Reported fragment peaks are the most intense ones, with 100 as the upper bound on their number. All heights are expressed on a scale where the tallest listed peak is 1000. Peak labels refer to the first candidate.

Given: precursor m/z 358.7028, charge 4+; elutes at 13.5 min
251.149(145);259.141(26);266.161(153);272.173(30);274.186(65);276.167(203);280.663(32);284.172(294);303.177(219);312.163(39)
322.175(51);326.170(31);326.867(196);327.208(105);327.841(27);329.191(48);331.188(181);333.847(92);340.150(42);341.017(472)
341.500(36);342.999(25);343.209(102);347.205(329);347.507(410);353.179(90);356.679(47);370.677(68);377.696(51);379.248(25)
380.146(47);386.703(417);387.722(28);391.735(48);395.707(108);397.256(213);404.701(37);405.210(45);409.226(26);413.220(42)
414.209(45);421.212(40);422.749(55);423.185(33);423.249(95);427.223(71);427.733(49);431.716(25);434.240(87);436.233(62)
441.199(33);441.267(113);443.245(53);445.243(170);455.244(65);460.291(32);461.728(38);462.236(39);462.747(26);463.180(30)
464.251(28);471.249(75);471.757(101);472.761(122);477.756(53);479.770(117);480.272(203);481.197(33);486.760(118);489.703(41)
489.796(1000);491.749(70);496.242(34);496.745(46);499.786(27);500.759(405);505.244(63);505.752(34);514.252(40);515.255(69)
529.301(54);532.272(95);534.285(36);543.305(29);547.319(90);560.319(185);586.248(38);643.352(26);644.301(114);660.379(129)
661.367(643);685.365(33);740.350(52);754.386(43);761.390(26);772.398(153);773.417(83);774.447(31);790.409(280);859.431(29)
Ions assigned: {"y2": 276.167, "y3": 347.205, "y4": 460.291, "y5": 547.319, "b3": 343.209, "b6": 644.301, "b7": 772.398, "b7^2": 386.703, "b8^2": 443.245, "b9^2": 486.760, "b10^2": 543.305, "y2-NH3": 259.141, "y3-H2O": 329.191, "b7-H2O": 754.386, "b7-H2O^2": 377.696, "b8-H2O^2": 434.240, "b9-H2O^2": 477.756}
Suggested sequence: SRVEGDKLSLATR
Assignment confidence: firm
Molecular formula: C59H106N20O21 | Monoisotopic mass: 1430.7841 Da | Matched intensity: 18% | Protein match: Phosphoglycerate kinase (pgk, Q1D8J0) | Precursor neutral mass: 1430.782 Da
Probable second peptide in the scan: GQVETYLHK [z=3] - y2 284.172, y3 397.256, y4 560.319, y5 661.367, y6 790.409

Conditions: The sample derives from Myxococcus xanthus DK 1622. Sample details: strain: DK1622 background; material: cells. Proteolytic enzyme: trypsin. The measurements used Orbitrap Exploris 480 as the mass spectrometer and HCD for fragmentation.